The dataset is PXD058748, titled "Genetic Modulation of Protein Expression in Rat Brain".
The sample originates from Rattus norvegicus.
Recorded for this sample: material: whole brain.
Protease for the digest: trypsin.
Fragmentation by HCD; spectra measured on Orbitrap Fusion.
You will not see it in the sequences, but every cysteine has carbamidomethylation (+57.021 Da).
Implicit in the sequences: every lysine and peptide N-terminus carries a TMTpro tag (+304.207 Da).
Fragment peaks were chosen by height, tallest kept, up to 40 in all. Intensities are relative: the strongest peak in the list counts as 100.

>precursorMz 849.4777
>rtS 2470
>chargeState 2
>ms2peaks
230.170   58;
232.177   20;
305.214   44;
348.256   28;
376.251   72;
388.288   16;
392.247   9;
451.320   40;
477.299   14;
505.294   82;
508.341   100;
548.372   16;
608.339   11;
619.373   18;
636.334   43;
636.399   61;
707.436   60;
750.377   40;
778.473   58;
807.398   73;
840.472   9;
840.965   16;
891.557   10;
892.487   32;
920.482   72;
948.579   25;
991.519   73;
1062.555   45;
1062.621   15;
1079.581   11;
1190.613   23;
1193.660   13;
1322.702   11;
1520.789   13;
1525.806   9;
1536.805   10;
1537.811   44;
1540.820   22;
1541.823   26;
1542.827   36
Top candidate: AEMNGLAAQGK (0.99)
Mods: only the fixed ones
Monoisotopic mass: 1696.9427 Da
Precursor error: -1.1 ppm
Explained intensity: 79%
Bonds covered: 10 of 10
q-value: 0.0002
Protein match: Fructose-bisphosphate aldolase C (Aldoc, P09117)
Residues: 332-342
Species: Rattus norvegicus
Residues the ladder does not order: none
Annotation: 305.214: whole tag | 348.256: a1 | 376.251: b1 | 451.320: y1 | 477.299: a2 | 505.294: b2 | 508.341: y2 | 608.339: a3 | 619.373: y3-NH3 | 636.334: b3 | 636.399: y3 | 707.436: y4 | 750.377: b4 | 778.473: y5 | 807.398: b5 | 840.472: p-H2O++ | 840.965: p-NH3++ | 891.557: y6 | 892.487: a6 | 920.482: b6 | 948.579: y7 | 991.519: b7 | 1062.555: b8 | 1062.621: y8 | 1190.613: b9 | 1193.660: y9 | 1322.702: y10